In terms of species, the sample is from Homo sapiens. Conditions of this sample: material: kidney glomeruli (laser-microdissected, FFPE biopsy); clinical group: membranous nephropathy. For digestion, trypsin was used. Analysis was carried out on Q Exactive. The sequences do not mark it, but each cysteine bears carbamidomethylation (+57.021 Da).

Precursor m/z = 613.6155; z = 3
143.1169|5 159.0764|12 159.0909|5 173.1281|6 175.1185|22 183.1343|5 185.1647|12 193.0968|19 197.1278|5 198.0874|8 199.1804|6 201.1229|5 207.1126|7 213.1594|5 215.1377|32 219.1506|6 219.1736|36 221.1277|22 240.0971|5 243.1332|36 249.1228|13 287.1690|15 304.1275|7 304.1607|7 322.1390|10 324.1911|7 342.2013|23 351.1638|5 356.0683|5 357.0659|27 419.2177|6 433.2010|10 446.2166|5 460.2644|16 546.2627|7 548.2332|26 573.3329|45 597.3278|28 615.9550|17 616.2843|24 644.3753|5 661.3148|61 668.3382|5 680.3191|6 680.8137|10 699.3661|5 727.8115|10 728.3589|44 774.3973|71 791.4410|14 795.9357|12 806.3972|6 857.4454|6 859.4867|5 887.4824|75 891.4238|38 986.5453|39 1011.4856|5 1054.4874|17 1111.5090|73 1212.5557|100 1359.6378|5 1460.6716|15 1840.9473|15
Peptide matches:
1) ASGYTFTGYYMHWVR (prob. 99%)
Mods: none; Monoisotopic mass: 1837.8246 Da; Matched intensity: 34%; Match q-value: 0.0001; Observed mass: 1837.825 Da; Order not fixed by the main ion series: A1-S2, G3-Y4, W13-V14
Fragment annotation: 159.0764: b2, 159.0909: Imm-W, 175.1185: y1, 198.0874: b3-H2O, 304.1275: internal-GYT-H2O, 322.1390: internal-GYT, 446.2166: y6++, 460.2644: y3, 597.3278: y4, 680.3191: y10++, 728.3589: y5, 891.4238: y6, 1054.4874: y7, 1111.5090: y8, 1212.5557: y9, 1359.6378: y10, 1460.6716: y11